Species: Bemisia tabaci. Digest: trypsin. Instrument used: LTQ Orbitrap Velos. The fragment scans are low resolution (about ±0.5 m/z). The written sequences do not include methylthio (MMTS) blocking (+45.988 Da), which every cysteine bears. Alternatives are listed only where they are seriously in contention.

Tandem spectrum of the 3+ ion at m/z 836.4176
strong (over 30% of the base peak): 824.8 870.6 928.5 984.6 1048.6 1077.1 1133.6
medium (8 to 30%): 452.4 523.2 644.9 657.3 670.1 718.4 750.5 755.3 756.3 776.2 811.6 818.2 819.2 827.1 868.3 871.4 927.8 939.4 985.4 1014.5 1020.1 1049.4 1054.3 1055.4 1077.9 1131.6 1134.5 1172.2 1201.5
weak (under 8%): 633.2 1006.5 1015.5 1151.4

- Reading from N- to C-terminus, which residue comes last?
  Lysine [K].

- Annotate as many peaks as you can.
  755.3 -> y6, 939.4 -> y8, 1054.3 -> y9, 1201.5 -> y10, 670.1 -> y11^2, 827.1 -> y13^2, 870.6 -> y14^2, 927.8 -> y15^2, 984.6 -> y16^2, 1020.1 -> y17^2, 1048.6 -> y18^2, 1077.1 -> y19^2, 1133.6 -> y20^2, 756.3 -> y20^3, 523.2 -> b6-NH3, 1151.4 -> b11-H2O, 644.9 -> b12-H2O^2, 811.6 -> b15-H2O^2, 1006.5 -> b18-H2O^2, 1172.2 -> b21-H2O^2, 718.4 -> b13-H2O^2 or y19^3, 868.3 -> y7 or b16-H2O^2, 1055.4 -> y9+i

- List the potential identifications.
  QLLGGALDSWQHFDALYNSIMK 99%

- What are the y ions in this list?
  y6, y8, y9, y10, y11, y13, y14, y15, y16, y17, y18, y19 and y20.

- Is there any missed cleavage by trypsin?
  Count: 0.

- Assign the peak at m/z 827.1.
  Assignment for m/z 827.1: y13^2, i.e. the last 13 residues (WQHFDALYNSIMK), charge 2+.

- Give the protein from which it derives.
  Calponin-homology (CH) domain-containing protein (BEMITA_LOCUS11380, A0A9P0CGX5), residues 7300 to 7321.